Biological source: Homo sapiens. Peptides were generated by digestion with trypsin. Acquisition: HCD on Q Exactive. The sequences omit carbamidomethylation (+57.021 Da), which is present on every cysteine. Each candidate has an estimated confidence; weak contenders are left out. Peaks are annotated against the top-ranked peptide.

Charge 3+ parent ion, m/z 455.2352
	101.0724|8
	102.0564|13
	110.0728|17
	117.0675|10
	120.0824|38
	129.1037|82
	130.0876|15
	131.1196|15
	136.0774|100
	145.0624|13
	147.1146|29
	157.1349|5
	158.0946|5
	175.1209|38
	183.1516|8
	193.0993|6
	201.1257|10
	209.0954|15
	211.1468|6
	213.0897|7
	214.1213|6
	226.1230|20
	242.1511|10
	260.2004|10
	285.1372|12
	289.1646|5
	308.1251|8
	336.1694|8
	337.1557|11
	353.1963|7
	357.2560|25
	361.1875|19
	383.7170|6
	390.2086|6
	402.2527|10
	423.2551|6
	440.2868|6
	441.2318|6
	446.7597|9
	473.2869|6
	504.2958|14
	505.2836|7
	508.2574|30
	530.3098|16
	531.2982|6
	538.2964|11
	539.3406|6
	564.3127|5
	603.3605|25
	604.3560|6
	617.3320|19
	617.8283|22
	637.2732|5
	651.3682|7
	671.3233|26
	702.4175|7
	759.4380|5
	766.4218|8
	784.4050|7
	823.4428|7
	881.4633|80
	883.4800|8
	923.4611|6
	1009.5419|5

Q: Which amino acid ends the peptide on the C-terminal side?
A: Arginine, written R.

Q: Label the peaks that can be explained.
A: 175.1209 is y1 | 289.1646 is y2 | 402.2527 is y3 | 473.2869 is y4 | 530.3098 is y5 | 923.4611 is y8 | 441.2318 is b4 | 671.3233 is b6 | 336.1694 is b6++ | 158.0946 is y1-NH3 | 129.1037 is a2 | 242.1511 is int. GAL | 102.0564 is imm. E | 110.0728 is imm. H | 120.0824 is imm. F | 136.0774 is imm. Y

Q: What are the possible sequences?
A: GVFHTEYGALNR, probability 99%

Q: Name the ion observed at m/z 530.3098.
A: What appears at m/z 530.3098 is y5, namely the last 5 residues (GALNR), charge 1+.

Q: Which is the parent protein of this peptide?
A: Protein NipSnap homolog 3A (NIPSNAP3A, Q9UFN0), residues 182 to 193.

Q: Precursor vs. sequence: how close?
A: The m/z should be 455.2300 in theory, so the error is +11.5 ppm.

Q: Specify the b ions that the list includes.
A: b4 and b6.